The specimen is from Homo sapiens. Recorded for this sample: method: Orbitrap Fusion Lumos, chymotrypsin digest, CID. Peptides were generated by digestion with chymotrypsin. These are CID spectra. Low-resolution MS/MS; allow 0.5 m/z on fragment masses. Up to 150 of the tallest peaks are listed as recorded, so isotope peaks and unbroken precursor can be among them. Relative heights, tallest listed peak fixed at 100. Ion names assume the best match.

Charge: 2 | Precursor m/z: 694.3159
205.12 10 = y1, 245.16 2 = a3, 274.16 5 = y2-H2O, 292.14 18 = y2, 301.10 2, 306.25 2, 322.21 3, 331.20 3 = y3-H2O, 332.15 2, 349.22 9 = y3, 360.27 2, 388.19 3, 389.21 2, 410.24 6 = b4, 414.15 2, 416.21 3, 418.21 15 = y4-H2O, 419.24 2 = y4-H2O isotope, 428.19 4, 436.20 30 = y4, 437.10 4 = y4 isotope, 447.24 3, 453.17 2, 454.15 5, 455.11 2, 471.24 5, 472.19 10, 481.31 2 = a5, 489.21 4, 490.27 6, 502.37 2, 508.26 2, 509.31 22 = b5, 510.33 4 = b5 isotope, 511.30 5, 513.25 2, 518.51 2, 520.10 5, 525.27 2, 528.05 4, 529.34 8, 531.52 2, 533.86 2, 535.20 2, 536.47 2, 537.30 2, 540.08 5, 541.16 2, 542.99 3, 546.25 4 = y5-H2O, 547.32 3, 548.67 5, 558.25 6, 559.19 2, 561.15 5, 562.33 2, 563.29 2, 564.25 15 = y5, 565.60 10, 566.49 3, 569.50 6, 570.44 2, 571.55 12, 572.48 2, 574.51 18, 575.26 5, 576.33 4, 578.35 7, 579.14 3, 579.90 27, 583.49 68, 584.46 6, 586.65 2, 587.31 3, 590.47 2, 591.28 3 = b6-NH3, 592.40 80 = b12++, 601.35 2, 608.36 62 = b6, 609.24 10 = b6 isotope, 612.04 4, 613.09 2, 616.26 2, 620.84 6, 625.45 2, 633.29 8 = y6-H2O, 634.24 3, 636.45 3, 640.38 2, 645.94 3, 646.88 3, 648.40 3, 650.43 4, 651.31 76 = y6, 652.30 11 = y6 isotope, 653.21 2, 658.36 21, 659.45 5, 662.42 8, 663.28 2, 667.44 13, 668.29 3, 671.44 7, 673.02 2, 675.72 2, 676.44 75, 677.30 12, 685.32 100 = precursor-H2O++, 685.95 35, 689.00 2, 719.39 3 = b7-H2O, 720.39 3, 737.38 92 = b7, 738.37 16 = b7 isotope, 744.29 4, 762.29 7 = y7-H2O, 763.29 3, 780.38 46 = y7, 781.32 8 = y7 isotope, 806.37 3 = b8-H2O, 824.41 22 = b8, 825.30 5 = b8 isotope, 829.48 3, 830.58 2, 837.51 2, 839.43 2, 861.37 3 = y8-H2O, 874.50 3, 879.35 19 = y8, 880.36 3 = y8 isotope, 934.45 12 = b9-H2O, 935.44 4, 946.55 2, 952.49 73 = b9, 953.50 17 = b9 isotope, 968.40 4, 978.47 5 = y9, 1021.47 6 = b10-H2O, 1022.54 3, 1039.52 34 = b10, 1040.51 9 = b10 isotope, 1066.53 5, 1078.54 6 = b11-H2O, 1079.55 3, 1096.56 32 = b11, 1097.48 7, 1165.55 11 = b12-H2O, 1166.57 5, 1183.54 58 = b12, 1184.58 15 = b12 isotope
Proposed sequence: GNTHVVESQSGSW [99%]
Formula: C58H86N18O22
Monoisotopic mass: 1386.6164 Da
Precursor mass error: +0.6 ppm
Bond coverage: 9 of 12
From protein: Vitelline membrane outer layer protein 1 homolog (VMO1, Q7Z5L0)
Position in protein: 93-105
Taxon: Homo sapiens